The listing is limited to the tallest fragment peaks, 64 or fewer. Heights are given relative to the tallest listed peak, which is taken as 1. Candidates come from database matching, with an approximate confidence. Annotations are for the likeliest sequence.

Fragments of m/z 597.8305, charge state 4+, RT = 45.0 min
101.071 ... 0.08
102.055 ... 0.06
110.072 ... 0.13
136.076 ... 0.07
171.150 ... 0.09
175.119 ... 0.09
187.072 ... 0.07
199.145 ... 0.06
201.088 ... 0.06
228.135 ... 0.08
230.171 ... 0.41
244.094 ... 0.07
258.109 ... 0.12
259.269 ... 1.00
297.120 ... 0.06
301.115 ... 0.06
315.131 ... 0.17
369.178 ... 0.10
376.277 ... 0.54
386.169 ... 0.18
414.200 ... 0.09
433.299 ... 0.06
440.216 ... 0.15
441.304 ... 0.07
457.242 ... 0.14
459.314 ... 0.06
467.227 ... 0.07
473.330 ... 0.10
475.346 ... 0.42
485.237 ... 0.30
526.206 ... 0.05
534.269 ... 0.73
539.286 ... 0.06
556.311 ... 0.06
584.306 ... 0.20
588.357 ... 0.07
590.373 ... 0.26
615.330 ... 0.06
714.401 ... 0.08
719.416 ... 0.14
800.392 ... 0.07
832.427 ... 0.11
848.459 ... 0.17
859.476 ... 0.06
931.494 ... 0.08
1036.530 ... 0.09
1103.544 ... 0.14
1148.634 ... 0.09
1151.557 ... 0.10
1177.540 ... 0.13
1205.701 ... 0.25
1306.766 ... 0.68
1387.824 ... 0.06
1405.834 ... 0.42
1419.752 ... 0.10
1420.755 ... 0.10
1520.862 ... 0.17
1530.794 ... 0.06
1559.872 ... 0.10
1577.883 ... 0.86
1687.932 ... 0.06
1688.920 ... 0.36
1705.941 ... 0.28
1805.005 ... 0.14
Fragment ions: {"1577.883": "y10", "1306.766": "y7", "376.277": "y1", "1405.834": "y8", "475.346": "y2", "230.171": "intact tag", "1688.920": "y11-NH3", "485.237": "b6", "1705.941": "y11", "590.373": "y3", "584.306": "b7", "386.169": "b5", "848.459": "y5", "1520.862": "y9", "315.131": "b4", "457.242": "a6", "1805.005": "y12", "719.416": "y4", "258.109": "int(GEA)", "1559.872": "y10-H2O", "171.150": "int(VV-CO)", "101.071": "a2", "228.135": "int(VQ)", "244.094": "int(GGE)", "187.072": "int(GE)", "588.357": "int(TK[+229.1629]E)", "441.304": "int(TK[+229.1629]-H2O)", "467.227": "b6-H2O", "1687.932": "y11-H2O", "301.115": "int(QGD)", "459.314": "int(TK[+229.1629])", "102.055": "immonium E", "201.088": "int(EA)", "297.120": "b4-H2O", "199.145": "int(VV)", "556.311": "a7", "1387.824": "y8-H2O"}
Best match: AGGEAVVVQGDVTK[+229.1629]EEDVK[+229.1629] - confident
Modified residues: a TMT 6/10/11-plex tag on K14 and a TMT 6/10/11-plex tag on K19
Formula: C97[13C]8H176N24[15N]2O36
Calculated monoisotopic mass: 2387.2950 Da
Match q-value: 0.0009
Protein: Glucose 1-dehydrogenase (gdh, P12310)
Protein positions: 55-73
Order not fixed by the main ion series: A1-E4, T13-K14

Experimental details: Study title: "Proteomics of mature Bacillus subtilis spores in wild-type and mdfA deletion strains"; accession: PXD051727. Source species: Bacillus subtilis PY79. Recorded for this sample: strain: PY79; material: mature spores; extract: high pH reversed-phase peptide fraction; fraction: 1. The peptides come from proteins digested with trypsin. Instrument used: Orbitrap Fusion.